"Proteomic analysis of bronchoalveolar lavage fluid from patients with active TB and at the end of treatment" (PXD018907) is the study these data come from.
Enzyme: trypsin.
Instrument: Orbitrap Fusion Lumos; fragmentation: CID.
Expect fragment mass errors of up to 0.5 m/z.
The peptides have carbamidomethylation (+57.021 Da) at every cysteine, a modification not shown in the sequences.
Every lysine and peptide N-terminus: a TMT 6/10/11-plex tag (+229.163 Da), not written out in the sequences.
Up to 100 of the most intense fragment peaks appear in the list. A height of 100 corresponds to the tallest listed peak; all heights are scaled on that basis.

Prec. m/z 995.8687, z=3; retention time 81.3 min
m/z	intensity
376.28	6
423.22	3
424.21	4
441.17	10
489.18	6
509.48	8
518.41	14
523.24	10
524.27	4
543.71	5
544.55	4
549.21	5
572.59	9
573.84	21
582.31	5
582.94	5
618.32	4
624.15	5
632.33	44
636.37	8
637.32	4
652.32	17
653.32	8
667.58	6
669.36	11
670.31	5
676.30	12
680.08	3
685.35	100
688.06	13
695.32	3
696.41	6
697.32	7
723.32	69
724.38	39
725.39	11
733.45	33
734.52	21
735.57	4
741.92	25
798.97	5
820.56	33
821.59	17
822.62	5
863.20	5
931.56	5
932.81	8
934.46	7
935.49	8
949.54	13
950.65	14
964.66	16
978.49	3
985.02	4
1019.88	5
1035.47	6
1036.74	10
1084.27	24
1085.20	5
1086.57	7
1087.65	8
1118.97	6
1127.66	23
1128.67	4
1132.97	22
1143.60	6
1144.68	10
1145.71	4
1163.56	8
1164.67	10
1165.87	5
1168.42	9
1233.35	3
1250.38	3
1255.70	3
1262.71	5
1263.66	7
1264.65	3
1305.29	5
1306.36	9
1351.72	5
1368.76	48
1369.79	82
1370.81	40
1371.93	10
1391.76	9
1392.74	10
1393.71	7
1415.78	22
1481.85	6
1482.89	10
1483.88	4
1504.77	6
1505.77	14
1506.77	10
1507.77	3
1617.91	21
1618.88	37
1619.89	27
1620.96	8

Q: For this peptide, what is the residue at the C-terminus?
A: It is lysine (K).

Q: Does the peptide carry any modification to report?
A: Negative.

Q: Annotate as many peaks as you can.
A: 723.32 -> b4; 1368.76 -> y10; 724.38 -> b4 isotope; 820.56 -> y5; 733.45 -> y4; 1617.91 -> b12; 734.52 -> y4 isotope; 652.32 -> b3; 821.59 -> y5 isotope; 950.65 -> b15++; 518.41 -> b7++; 949.54 -> y6; 523.24 -> y2; 572.59 -> y8++; 1391.76 -> b10; 1163.56 -> b8; 636.37 -> y3 or y9++; 653.32 -> b3 isotope; 934.46 -> b6; 1086.57 -> y7; 1143.60 -> y8; 489.18 -> b2; 1504.77 -> b11; 1035.47 -> b7; 1481.85 -> y11; 376.28 -> y1; 1262.71 -> b9; 1351.72 -> y10-NH3; 931.56 -> y6-H2O; 524.27 -> y2 isotope

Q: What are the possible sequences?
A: MQYAPNTQVEILPQGHESPIFK, 0.99

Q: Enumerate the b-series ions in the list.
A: b2, b3, b4, b6, b7, b8, b9, b10, b11, b12 and b15.

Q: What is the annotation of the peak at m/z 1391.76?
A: mz=1391.76; ion=b10; description=the first 10 residues (MQYAPNTQVE), charge 1+

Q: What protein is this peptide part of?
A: Macrophage-capping protein (CAPG, P40121), residues 320 to 341.

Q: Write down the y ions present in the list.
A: y1, y2, y4, y5, y6, y7, y8, y10 and y11.